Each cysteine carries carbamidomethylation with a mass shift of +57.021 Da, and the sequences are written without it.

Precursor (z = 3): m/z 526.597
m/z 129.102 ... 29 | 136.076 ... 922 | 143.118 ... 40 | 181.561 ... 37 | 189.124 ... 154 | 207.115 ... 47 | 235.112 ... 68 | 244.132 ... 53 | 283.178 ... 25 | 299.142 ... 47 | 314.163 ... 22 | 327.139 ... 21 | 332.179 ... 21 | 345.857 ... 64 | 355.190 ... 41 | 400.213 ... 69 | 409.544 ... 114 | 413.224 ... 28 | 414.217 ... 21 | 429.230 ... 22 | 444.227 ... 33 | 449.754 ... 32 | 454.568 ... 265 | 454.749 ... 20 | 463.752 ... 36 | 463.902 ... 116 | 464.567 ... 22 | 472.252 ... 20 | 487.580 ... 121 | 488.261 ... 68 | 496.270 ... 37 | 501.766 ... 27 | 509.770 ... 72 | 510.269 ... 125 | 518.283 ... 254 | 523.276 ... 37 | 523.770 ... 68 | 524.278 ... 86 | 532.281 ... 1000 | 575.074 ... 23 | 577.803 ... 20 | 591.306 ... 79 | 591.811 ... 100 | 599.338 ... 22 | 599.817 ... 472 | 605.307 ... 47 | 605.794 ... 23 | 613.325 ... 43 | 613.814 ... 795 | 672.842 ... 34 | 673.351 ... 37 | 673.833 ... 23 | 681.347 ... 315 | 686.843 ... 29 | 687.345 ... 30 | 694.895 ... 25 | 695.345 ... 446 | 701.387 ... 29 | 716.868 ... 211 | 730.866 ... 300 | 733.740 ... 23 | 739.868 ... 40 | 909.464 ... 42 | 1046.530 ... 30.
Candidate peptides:
1. GTERQPRTHYYAV: 99%
Calculated monoisotopic mass: 1576.7746 Da | Bond coverage: 8 of 12 | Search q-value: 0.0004 | Organism: Homo sapiens | Neutral mass: 1576.769 Da | Order not fixed by the main ion series: G1-R4, Q5-P6
Fragment ions: 189.124 y2, 909.464 y7, 444.227 b4, 413.224 b7++, 463.752 b8++, 532.281 b9++, 613.814 b10++, 695.345 b11++, 730.866 b12++, 454.749 b8-H2O++, 1046.530 b9-NH3, 523.276 b9-H2O++, 523.770 b9-NH3++, 207.115 int YA-CO, 235.112 int YA, 299.142 int YY-CO, 327.139 int YY, 414.217 int ERQ, 136.076 imm. Y

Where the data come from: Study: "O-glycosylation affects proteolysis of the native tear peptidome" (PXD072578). Sample organism: Homo sapiens. Recorded for this sample: material: tear fluid; extract: endogenous peptides (10 kDa filtrate). The spectra come from peptides that were not subjected to protease digestion. The instrument in this experiment was Orbitrap Eclipse; ions were fragmented by HCD.